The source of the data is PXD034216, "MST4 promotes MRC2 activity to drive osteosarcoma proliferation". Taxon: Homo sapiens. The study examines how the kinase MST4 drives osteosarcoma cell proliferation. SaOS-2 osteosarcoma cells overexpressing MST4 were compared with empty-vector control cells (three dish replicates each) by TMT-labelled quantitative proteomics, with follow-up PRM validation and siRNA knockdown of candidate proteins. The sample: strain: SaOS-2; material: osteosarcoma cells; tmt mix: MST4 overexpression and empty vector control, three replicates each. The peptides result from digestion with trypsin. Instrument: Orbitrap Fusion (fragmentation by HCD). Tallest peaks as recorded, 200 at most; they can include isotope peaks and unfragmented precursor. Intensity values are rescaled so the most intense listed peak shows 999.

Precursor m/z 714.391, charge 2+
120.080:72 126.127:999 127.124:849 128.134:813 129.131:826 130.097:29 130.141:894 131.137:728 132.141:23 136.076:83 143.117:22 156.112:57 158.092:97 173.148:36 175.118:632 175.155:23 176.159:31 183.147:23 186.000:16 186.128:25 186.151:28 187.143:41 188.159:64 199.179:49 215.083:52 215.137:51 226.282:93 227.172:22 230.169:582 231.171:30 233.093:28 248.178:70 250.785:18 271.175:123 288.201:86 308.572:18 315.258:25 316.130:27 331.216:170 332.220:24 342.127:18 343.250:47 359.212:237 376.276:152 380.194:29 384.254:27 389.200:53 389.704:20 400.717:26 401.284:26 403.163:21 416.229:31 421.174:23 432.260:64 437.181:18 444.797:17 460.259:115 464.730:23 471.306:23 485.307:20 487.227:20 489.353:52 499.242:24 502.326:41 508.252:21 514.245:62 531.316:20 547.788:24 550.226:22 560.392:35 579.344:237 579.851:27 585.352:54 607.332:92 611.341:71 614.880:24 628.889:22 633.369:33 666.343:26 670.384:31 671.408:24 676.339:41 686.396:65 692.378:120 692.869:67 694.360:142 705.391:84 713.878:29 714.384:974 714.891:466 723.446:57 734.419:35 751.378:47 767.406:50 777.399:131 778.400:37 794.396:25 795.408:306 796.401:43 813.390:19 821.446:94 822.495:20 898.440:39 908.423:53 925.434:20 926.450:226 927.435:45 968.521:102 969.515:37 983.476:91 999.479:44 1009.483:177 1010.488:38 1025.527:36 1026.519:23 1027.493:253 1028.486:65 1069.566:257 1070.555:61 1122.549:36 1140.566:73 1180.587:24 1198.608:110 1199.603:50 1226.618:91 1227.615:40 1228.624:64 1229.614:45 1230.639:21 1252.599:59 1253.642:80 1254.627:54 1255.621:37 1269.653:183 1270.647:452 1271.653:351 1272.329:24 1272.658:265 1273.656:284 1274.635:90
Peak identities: 126.127 reporter ion, 714.384 precursor++, 130.141 reporter ion, 127.124 reporter ion, 129.131 reporter ion, 128.134 reporter ion, 131.137 reporter ion, 175.118 y1, 230.169 intact tag, 714.891 precursor++ iso1, 795.408 b5, 1069.566 y9, 1027.493 b7, 359.212 b1, 579.344 a3, 926.450 b6, 1009.483 b7-H2O, 331.216 a1, 694.360 b4, 777.399 b5-H2O, 271.175 y2-NH3, 460.259 b2, 968.521 y8, 158.092 y1-NH3, 821.446 y7, 607.332 b3, 288.201 y2, 705.391 precursor-H2O++, 1253.642 b9, 1140.566 b8, 120.080 imm F, 432.260 a2, 908.423 b6-H2O, 215.083 internal TM-H2O, 215.137 internal TL, 767.406 a5, 187.143 internal TL-CO, 502.326 y4, 676.339 b4-H2O, 1010.488 b7-H2O iso1, 778.400 b5-H2O iso1, 1122.549 b8-H2O, 734.419 y6, 633.369 y5, 231.171 intact tag iso1, 233.093 internal TM, 384.254 y3-NH3, 401.284 y3, 332.220 a1 iso1, 421.174 internal STMT, 132.141 reporter ion iso1, 485.307 y4-NH3
Plausible peptides: {"[TMT6plex]-ETFSTMTLLR": "very high, 99%"}
Modifications: a TMT 6/10/11-plex tag on the N-terminus
Theoretical neutral mass: 1426.7693 Da
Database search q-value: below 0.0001
From protein: Zinc finger protein 668 (ZNF668, Q96K58)
Observed mass: 1426.767 Da
Order taken from the database: none